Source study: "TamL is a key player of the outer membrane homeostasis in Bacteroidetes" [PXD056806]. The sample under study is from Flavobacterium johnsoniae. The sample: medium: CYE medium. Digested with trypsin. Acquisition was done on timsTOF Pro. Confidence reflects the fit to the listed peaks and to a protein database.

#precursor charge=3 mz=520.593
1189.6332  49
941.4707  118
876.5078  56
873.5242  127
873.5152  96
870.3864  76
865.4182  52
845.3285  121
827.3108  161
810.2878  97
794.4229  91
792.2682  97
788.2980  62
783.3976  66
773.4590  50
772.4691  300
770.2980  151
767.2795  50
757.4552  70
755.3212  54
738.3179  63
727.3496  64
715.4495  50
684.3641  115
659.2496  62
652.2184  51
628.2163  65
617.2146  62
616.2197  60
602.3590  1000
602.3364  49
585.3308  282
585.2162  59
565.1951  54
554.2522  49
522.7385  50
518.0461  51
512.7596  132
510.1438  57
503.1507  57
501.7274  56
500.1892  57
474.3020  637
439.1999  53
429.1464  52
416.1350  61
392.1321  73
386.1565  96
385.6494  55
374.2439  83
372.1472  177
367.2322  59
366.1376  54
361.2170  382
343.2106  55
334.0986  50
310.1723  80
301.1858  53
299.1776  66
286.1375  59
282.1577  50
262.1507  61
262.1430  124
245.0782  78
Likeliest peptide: ADNADEATGIQIVSR (prob. 99%)
Bond coverage: 9 of 14
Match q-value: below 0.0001
Measured neutral mass: 1558.757 Da
Peak labels:
  245.0782 internal DE
  262.1507 y2
  343.2106 y3-H2O
  361.2170 y3
  372.1472 b4
  474.3020 y4
  585.3308 y5-NH3
  602.3590 y5
  616.2197 b6
  715.4495 y6
  770.2980 b8-H2O
  772.4691 y7
  788.2980 b8
  827.3108 b9-H2O
  845.3285 b9
  873.5152 y8